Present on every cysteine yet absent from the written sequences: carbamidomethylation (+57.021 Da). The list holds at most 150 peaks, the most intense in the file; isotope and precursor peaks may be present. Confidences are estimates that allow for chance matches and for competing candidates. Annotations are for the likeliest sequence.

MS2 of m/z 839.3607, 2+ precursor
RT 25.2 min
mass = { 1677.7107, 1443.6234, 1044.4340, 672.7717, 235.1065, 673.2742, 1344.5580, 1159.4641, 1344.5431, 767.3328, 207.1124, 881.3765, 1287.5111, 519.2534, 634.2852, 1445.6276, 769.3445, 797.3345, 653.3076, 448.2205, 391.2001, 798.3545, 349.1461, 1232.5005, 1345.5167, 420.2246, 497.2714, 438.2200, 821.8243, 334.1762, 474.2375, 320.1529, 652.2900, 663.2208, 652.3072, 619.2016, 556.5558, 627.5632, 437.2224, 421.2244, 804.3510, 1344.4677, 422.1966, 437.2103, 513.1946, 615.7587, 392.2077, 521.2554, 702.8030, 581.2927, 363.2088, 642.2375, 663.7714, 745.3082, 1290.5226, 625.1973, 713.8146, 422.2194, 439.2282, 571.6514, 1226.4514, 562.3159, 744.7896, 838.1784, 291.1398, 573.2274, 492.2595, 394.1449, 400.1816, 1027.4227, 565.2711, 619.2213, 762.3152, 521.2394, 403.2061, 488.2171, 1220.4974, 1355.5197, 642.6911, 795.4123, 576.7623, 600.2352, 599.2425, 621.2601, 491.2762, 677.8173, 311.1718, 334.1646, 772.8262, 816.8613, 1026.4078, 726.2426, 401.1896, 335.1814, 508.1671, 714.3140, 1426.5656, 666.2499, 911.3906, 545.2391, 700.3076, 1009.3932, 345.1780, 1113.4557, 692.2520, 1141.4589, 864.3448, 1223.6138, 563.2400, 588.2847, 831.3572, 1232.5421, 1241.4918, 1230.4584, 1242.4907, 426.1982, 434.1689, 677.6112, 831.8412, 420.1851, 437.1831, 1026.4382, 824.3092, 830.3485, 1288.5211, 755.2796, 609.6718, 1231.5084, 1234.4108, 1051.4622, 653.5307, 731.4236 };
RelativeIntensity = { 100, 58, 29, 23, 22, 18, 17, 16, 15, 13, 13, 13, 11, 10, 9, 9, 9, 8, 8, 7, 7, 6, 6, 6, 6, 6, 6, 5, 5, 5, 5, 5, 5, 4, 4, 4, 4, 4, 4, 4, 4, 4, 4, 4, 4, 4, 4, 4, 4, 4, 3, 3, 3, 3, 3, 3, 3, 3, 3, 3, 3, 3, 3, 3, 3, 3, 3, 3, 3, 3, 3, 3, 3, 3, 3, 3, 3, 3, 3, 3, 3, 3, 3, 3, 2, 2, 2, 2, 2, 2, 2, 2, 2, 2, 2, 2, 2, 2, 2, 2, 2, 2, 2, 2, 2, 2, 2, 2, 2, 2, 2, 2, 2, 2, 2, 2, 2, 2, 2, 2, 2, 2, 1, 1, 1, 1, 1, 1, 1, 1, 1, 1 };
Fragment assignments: precursor 1677.7107 | y13 1443.6234 | y8 1044.4340 | y12^2+ 672.7717 | b2 235.1065 | y12^2+ 13C 673.2742 | y9 1159.4641 | y12 1344.5431 | y6 767.3328 | a2 207.1124 | y7 881.3765 | y11 1287.5111 | b6 519.2534 | b7 634.2852 | b8 797.3345 | b5 448.2205 | b4 391.2001 | a5 420.2246 | b3 334.1762 | y5 652.3072 | y3 437.2103 | y10^2+ 615.7587 | y12-H2O^2+ 663.7714 | y8-NH3 1027.4227 | y4 565.2711 | b10 1026.4078 | b3 13C 335.1814 | int(DYND) 508.1671 | y13-NH3 1426.5656 | b9 911.3906 | b10-NH3 1009.3932 | b11 1113.4557 | y9-H2O 1141.4589 | y7-NH3 864.3448 | b12 1241.4918 | b12 13C 1242.4907 | y3-NH3 420.1851 | y8-H2O 1026.4382 | precursor-H2O^2+ 830.3485 | y11 13C 1288.5211
Peptide call: AYVGGADYNDSQFDR
Assignment confidence: confident, 99%
Precursor error: +0.1 ppm
Intensity explained: 59%
Backbone bonds with an ion: 11 of 14
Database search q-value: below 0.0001
From protein: Multimodular transpeptidase-transglycosylase PbpX (pbpX, A0A0H3C6C5)
Location: 342-356
Neutral mass: 1676.707 Da

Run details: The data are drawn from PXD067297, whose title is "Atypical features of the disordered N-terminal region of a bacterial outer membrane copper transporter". organism=Caulobacter vibrioides NA1000. Recorded for this sample: strain: NA1000; medium: PYE. Enzyme: trypsin. Mass spectrometer used: timsTOF Pro.